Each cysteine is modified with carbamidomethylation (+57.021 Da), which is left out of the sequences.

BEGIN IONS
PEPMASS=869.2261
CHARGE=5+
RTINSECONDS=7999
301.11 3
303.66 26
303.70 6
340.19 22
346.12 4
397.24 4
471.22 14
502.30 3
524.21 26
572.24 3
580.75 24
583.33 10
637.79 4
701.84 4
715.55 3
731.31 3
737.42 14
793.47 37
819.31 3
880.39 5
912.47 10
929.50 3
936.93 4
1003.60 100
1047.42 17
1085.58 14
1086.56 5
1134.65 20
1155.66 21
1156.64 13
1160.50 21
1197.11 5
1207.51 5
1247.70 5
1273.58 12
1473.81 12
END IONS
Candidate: GHHEQDDLDLIGAGDQGLMFGFAVDETPELMPLPISLAHR
Confidence: probable
Modified residues: none; Error: +2.5 ppm; Explained intensity: 73%; Bonds covered: 10 of 39; Protein match: S-adenosylmethionine synthase (metK, Q8DT23); Location: 116-155; Taxon: Streptococcus mutans; Neutral mass: 4341.094 Da
Peak assignments: 583.33 (y5) | 793.47 (y7) | 397.24 (y7++) | 1003.60 (y9) | 502.30 (y9++) | 1134.65 (y10) | 1473.81 (y13) | 737.42 (y13++) | 819.31 (b7) | 1047.42 (b9) | 524.21 (b9++) | 1160.50 (b10) | 580.75 (b10++) | 1273.58 (b11) | 880.39 (b25+++) | 572.24 (b10-NH3++) | 340.19 (PEL internal) | 346.12 (DET internal) | 471.22 (PELM internal)

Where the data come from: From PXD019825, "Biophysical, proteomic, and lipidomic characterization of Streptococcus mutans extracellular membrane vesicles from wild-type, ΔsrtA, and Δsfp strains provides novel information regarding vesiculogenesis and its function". The biological material was derived from Streptococcus mutans serotype C. The sample: material: cytoplasmic membrane; medium: Terleckyj defined medium; genotype: wild type. The enzyme used for digestion was trypsin. These spectra were measured on Q Exactive HF.